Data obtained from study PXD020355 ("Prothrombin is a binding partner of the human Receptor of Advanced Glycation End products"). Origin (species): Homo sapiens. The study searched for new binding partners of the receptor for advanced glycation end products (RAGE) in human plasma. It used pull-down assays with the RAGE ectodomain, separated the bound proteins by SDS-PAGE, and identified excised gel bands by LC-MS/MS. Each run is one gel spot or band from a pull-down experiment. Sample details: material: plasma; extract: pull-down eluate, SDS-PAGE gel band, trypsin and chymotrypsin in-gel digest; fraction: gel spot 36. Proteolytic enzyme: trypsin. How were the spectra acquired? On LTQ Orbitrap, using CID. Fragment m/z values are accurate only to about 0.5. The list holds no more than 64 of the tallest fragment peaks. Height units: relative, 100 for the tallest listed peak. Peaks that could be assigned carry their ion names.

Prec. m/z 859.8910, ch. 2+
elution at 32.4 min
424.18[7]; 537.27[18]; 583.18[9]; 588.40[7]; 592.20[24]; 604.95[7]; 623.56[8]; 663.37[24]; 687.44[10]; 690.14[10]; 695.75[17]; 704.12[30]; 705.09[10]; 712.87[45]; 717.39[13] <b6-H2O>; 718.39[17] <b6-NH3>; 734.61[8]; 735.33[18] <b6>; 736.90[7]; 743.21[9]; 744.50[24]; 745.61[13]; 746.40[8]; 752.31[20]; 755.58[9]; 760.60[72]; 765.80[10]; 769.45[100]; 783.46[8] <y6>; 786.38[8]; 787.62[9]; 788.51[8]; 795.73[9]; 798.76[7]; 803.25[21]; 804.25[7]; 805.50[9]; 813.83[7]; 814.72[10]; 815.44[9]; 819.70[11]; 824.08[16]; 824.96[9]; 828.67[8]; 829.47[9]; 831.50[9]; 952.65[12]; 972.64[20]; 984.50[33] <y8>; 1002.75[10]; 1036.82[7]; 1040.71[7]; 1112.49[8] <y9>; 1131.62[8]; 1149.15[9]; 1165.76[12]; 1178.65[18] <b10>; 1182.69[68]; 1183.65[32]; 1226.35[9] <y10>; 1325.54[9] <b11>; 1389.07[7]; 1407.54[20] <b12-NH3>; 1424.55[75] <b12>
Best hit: YNSQNQSNNQFVLY (99%)
PTMs: none
Explained intensity: 21%
Cleavages seen: 7 of 13
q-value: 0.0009
From protein: Kininogen-1 (KNG1, P01042)
Protein's organism: Homo sapiens
Specificity: one end was not made by the enzyme
Residues whose order the peaks leave open: Y1-Q4, S7-N8, N9-Q10, L13-Y14